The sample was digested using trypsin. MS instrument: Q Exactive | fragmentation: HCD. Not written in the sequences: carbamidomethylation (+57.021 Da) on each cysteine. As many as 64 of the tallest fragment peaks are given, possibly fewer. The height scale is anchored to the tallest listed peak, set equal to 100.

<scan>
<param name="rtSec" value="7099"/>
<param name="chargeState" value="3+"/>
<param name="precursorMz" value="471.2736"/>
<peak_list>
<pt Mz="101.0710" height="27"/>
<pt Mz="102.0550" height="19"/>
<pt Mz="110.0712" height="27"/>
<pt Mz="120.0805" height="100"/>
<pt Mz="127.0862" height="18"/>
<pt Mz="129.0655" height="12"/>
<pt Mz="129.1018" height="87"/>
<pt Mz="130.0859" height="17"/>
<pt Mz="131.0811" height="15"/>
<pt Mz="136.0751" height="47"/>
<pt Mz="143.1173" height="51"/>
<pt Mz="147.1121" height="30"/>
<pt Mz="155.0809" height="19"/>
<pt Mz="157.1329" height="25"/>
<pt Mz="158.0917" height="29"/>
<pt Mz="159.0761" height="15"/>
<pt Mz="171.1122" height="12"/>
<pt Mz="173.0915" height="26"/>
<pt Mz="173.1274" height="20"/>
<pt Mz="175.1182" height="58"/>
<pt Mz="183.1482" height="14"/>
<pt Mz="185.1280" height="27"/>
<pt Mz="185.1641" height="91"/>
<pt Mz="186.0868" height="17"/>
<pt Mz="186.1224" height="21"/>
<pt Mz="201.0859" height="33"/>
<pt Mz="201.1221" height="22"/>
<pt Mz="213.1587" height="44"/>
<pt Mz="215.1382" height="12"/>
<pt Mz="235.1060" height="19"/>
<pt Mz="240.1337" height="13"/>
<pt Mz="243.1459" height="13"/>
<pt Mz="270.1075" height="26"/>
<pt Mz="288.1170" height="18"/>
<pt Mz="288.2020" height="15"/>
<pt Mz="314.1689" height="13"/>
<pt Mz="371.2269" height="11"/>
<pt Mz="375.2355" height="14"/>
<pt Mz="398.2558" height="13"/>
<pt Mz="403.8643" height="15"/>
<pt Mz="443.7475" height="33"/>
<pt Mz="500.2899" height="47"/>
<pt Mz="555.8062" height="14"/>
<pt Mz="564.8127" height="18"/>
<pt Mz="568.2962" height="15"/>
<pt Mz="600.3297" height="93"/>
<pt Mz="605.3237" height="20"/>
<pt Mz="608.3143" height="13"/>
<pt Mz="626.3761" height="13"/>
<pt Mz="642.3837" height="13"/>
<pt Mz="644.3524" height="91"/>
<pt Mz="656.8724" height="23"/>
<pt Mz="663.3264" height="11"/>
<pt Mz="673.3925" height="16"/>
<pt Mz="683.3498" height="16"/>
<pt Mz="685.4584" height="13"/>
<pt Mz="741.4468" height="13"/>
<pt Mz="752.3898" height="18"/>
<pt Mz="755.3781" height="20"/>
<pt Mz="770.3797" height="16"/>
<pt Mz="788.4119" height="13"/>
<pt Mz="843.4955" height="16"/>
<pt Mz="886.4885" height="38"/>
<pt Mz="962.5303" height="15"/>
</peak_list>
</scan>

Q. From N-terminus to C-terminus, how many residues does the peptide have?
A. 13 residues in total.

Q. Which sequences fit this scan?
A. VLAEIGGKPMIQR
Conf.: 0.99

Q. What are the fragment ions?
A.
mz,ion
101.0710,imm. Q
102.0550,imm. E
158.0917,y1-NH3
175.1182,y1
185.1641,a2
213.1587,b2
243.1459,int. GGK
314.1689,y5-NH3(2+)
443.7475,y8(2+)
500.2899,y9(2+)
555.8062,y10-H2O(2+)
564.8127,y10(2+)
600.3297,y11(2+)
644.3524,y5
656.8724,y12(2+)
886.4885,y8

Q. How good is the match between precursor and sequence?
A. Error -1.9 ppm vs. calculated m/z 471.2745.